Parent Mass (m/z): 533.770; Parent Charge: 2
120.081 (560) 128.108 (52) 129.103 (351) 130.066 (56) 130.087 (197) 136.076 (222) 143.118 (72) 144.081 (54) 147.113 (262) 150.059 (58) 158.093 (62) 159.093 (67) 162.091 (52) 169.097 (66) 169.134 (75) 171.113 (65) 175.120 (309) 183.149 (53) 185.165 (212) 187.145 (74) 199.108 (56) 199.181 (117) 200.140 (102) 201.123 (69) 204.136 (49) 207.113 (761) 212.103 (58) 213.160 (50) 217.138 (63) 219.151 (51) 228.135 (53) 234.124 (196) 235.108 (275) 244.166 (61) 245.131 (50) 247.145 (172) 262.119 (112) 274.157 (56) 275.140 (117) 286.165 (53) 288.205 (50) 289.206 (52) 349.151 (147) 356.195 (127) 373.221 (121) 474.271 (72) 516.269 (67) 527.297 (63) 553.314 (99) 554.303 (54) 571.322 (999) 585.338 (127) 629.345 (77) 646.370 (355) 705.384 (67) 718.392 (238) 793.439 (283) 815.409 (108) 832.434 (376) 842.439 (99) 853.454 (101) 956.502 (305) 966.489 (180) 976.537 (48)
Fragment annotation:
* 175.120 = y_1
* 373.221 = y_3
* 474.271 = y_4
* 571.322 = y_5
* 286.165 = y_5²⁺
* 718.392 = y_6
* 832.434 = y_7
* 235.108 = b_2
* 349.151 = b_3
* 158.093 = y_1-NH3
* 356.195 = y_3-NH3
* 553.314 = y_5-H2O
* 815.409 = y_7-NH3
* 207.113 = a_2
* 171.113 = PT-CO internal
* 199.108 = PT internal
* 234.124 = FN-CO internal
* 245.131 = FP internal
* 262.119 = FN internal
* 120.081 = Imm-F
Suggested sequence: SFNFPTPTR (confidence 99%)
Monoisotopic mass: 1065.5243 Da
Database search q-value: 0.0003

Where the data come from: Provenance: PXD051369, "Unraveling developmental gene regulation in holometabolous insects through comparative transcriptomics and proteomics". The analysed material came from Bombyx mori. Experimental condition: material: whole animal; time: pupa, day 3 post-pupation; stage: pupa. The digesting enzyme was trypsin. Fragment spectra were generated by HCD and measured on Orbitrap Exploris 480.